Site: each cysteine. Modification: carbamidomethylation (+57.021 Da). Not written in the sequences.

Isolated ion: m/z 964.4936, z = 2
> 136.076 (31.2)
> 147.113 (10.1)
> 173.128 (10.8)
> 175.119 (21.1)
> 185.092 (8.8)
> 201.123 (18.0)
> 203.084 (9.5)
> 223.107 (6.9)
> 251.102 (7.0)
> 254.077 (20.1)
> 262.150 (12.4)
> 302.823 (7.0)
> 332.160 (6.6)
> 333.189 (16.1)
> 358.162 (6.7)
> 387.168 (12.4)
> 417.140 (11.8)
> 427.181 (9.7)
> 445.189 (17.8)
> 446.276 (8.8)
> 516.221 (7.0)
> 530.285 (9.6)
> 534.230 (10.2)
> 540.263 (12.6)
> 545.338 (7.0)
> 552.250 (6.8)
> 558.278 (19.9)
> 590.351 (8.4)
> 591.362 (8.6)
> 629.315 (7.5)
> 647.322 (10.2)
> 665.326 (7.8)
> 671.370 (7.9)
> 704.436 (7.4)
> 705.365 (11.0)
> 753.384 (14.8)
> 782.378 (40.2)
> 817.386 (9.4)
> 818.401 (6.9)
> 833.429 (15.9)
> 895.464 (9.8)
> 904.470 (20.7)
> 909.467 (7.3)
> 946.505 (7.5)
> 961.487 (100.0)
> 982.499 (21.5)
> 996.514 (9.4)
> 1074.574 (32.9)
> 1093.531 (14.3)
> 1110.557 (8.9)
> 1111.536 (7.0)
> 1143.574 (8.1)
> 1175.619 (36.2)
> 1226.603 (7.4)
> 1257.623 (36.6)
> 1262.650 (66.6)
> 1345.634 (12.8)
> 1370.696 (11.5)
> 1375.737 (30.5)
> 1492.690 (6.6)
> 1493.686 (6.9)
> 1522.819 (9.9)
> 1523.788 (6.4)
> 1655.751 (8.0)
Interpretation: SLEDLIFQSLPENASHK, firm
Formula: C85H134N22O29 | Monoisotopic mass: 1926.9687 Da | Mass error: +2.0 ppm | Source protein: Arginyl-tRNA--protein transferase 1 (Ate1, Q9Z2A5) | Location: 251-267 | Measured neutral mass: 1926.973 Da | Residues whose order the peaks leave open: S1-L2, E3-D4, P11-H16
What each peak is: y1 +K = 147.11, y7 = 782.38, y8 +L = 895.46, y9 +S = 982.50, y10 +Q = 1110.56, y11 +F = 1257.62, y11(2+) = 629.32, y12 +I = 1370.70, b2 +SL = 201.12, b4 +ED = 445.19, b5 +L = 558.28, b6 +I = 671.37, b8 +FQ = 946.51, y10-NH3 = 1093.53, b4-H2O = 427.18, b5-H2O = 540.26, a2 = 173.13, a5 = 530.29, internal LED = 358.16
Likely co-fragmented peptide: AMTTFLSTLGAQCVIASR, charge 2, m/z 963.99; its peaks: y1 = 175.12, b2 = 203.08, y2 = 262.15, y3 = 333.19, y4 = 446.28, y5 = 545.34, b5 = 552.25, y7 = 833.43, y8 = 904.47, y9 = 961.49, y10 = 1074.57, y11 = 1175.62, y12 = 1262.65, y13 = 1375.74

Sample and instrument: Origin (species): Mus musculus. The digestion used trypsin. Fragmentation by HCD.